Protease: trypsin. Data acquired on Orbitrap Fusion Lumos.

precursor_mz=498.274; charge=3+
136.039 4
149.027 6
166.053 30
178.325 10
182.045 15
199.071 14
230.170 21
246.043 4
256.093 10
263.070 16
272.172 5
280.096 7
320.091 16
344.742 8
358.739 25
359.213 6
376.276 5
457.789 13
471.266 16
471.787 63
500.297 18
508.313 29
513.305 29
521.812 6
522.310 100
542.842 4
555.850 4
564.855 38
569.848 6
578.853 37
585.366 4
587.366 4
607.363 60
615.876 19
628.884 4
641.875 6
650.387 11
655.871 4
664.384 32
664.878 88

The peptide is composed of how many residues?
Residues: 9.

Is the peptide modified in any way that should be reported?
Affirmative: a TMT 6/10/11-plex tag on the N-terminus, a TMT 6/10/11-plex tag on K2 and oxidation on M9.

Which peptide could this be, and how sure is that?
(tmt)-EK(tmt)PETLGNM(ox) (99%)

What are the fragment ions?
ion	m/z
y1	166.053
whole tag	230.170
y2-NH3	263.070
y2	280.096
y3-NH3	320.091
b2++	358.739
b1	359.213
b4++	471.787
b5-H2O++	513.305
b5++	522.310
b6-H2O++	569.848
b6++	578.853
b7++	607.363
b8-NH3++	655.871
b8++	664.384